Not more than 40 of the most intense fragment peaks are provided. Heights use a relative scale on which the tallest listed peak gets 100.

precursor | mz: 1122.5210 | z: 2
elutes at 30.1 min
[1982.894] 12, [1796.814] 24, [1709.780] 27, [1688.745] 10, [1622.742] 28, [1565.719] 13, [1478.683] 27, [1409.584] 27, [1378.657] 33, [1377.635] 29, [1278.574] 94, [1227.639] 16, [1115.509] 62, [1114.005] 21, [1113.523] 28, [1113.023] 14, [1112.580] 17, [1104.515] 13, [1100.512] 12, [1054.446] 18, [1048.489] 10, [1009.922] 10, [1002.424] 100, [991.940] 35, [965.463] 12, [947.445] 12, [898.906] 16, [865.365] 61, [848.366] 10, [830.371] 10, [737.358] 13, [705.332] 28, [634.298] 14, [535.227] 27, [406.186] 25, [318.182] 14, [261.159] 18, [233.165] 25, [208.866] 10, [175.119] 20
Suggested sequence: FLGESSGSTVYLHC(cam)AVEAC(cam)R picked at isotope +1, probability 90%
Matched intensity: 82% | Order not shown by the fragments: A18-C19
Annotation: y(1) (175.119); a(2) (233.165); b(2) (261.159); b(3) (318.182); y(3) (406.186); y(4) (535.227); y(5) (634.298); y(6) (705.332); b(9)-H2O (848.366); y(7) (865.365); y(16)²⁺ (898.906); b(10)-H2O (947.445); b(10) (965.463); y(18)²⁺ (991.940); y(8) (1002.424); y(19)²⁺ (1048.489); precursor-H2O²⁺ (1113.023); precursor-H2O²⁺ M+1 (1113.523); y(9) (1115.509); y(10) (1278.574); y(11) (1377.635); b(13) (1378.657); y(12) (1478.683); y(13) (1565.719); y(14) (1622.742); y(15) (1709.780); y(16) (1796.814); y(18) (1982.894)

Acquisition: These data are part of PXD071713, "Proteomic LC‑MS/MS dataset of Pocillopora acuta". Derived from Pocillopora acuta. Experimental condition: material: whole larvae (pool of 10); time: stage 4 settler. Digestion protease: trypsin. Data were collected with HCD fragmentation on Q Exactive HF.